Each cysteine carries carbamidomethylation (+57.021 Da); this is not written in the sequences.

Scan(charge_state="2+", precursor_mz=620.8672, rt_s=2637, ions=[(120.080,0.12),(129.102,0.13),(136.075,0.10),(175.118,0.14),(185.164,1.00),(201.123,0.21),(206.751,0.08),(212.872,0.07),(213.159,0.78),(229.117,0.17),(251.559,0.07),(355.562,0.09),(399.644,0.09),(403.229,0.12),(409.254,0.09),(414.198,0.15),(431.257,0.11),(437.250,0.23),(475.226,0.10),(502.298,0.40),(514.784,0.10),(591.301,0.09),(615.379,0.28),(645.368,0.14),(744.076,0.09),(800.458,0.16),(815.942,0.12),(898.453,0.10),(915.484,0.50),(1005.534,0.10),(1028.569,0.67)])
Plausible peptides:
1. LVIDNAIANAVK | confident, 99%
Monoisotopic mass: 1239.7187 Da
Error: +0.9 ppm
Share of listed intensity explained: 72%
Bonds covered: 6 of 11
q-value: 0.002
Precursor neutral mass: 1239.720 Da
Order not fixed by the main ion series: L1-V2, N5-A6, N9-K12
Fragment ions:
ion	m/z
y1-H2O	129.102
a2	185.164
int. ID-CO	201.123
b2	213.159
int. ID	229.117
int. IDNA	414.198
y4	431.257
y5	502.298
y10(2+)	514.784
y6	615.379
y8	800.458
y9-NH3	898.453
y9	915.484
y10	1028.569

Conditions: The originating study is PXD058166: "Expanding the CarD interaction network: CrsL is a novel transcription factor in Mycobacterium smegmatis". Species of origin: Mycolicibacterium smegmatis. Experimental condition: material: cells; genotype: CarD-FLAG; treatment: anhydrotetracycline induction; dose: 1 ng/mL anhydrotetracycline; time: stationary phase (24 h); medium: Middlebrook 7H9 with 0.2% glycerol and 0.05% Tween 80; extract: anti-FLAG immunoprecipitation eluate. Proteolysis was carried out with trypsin. Instrument = Orbitrap Fusion Lumos; fragmentation = HCD.